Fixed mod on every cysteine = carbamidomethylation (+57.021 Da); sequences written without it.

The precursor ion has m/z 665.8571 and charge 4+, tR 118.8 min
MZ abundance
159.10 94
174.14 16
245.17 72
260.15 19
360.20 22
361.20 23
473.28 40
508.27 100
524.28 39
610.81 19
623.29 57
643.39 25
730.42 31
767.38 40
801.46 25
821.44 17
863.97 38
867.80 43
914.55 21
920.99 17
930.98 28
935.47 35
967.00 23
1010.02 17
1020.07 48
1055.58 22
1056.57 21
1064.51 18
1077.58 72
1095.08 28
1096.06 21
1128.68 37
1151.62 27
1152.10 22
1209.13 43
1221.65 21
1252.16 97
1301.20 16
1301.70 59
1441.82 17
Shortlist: {"RADIGISALTITPDRENVVDFTTR": "99%"}
Formula: C114H190N34O39
Bonds covered: 18 of 23
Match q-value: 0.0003
From protein: Glutamate receptor ionotropic, delta-2 (Grid2, Q61625)
Location: 516-539
Measured neutral mass: 2659.399 Da
Order not fixed by the main ion series: G5-I6, T10-I11, T12-D14
Fragment annotation:
ion	m/z
z4	508.27
c23²⁺	1252.16
z1	159.10
c20²⁺	1077.58
c2	245.17
z5	623.29
c19²⁺	1020.07
z22²⁺	1209.13
z13²⁺	767.38
c4	473.28
y4	524.28
c16²⁺	863.97
c11	1128.68
z8	935.47
c7	730.42
z20²⁺	1095.08
z16²⁺	930.98
z21²⁺	1151.62
c6	643.39
c8	801.46
z3	361.20
c3	360.20
c9	914.55
z10²⁺	610.81
z2	260.15
z9	1064.51
z7	821.44
c17²⁺	920.99
z18²⁺	1010.02
c1	174.14

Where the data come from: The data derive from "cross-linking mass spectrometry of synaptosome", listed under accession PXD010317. Origin (species): Mus musculus. Proteins were cut into peptides with trypsin. The instrument was LTQ Orbitrap Elite, and the fragmentation method was ETD.